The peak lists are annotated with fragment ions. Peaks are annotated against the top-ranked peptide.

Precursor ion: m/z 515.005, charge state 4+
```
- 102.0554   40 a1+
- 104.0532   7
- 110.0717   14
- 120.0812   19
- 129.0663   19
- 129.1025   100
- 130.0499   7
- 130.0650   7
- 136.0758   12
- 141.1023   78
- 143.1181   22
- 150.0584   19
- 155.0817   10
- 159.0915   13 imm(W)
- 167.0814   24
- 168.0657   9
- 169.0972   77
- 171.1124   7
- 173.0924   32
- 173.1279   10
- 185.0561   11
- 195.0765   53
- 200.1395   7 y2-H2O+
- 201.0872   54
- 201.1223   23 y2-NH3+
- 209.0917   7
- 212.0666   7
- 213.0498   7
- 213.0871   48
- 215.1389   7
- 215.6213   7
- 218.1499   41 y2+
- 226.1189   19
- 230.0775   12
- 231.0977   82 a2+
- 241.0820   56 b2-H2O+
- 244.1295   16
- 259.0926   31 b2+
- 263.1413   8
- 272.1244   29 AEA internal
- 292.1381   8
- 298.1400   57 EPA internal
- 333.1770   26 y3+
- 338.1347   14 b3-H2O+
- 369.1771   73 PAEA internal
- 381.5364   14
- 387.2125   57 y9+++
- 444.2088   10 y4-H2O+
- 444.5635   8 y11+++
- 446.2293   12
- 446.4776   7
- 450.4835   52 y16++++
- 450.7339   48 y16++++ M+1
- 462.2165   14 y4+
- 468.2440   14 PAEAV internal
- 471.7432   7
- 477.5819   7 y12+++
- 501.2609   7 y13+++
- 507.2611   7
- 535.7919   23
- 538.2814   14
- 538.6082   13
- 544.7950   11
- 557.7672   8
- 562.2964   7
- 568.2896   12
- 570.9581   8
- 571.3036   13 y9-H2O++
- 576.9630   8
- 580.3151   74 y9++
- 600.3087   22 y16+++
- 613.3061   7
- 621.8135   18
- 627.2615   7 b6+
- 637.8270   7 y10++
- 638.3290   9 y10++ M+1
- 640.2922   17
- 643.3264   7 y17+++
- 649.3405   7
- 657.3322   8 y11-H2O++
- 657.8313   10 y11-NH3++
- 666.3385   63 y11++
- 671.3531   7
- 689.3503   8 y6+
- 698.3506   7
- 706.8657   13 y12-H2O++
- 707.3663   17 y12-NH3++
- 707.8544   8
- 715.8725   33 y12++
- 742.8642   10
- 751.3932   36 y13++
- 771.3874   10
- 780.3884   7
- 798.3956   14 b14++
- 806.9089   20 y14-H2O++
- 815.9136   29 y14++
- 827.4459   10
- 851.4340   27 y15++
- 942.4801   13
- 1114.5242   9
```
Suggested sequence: EEPAEAVGDWRKNIEDKA
Chance of being right: 99%
Also possible: none
Mods: none | Theoretical neutral mass: 2055.9861 Da | Intensity explained: 53% | Cleavages seen: 13 of 17 | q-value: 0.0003 | From protein: Troponin I (B9VJM2) | Observed mass: 2055.991 Da

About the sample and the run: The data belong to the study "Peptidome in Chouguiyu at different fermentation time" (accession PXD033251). Derived from Siniperca chuatsi. Sample conditions: material: fermented fish (Chouguiyu); treatment: spontaneous fermentation; time: 8 days fermentation; extract: peptide extract (0.01 M HCl, ethanol deproteinised). Was there a digestion step? No, the peptides were measured without protease treatment. For these measurements the instrument was Q Exactive HF and fragmentation was done by HCD.